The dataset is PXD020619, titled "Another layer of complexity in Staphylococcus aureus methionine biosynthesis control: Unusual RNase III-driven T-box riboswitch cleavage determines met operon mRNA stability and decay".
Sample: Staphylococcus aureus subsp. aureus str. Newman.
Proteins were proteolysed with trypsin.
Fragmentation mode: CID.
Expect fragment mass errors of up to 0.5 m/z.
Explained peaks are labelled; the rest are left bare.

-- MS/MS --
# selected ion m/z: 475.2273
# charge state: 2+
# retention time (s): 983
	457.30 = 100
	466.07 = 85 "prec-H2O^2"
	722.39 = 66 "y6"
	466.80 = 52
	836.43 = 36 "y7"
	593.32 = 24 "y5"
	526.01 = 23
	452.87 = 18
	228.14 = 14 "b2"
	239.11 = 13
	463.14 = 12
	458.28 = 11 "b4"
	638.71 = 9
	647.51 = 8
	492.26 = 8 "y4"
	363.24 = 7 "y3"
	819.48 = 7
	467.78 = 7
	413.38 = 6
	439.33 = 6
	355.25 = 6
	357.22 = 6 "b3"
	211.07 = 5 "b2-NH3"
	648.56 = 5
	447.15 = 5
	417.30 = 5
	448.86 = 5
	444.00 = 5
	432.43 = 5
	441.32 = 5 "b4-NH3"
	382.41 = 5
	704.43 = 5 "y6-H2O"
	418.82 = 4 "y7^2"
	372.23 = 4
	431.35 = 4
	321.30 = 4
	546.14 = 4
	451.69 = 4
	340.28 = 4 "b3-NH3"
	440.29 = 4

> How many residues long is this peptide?
The peptide has 8 residues.

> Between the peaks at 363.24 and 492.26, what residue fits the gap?
They sit 129.02 apart, and that matches glutamate (E) (residue mass 129.04).

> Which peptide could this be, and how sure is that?
INETESEK
Match probability: 99%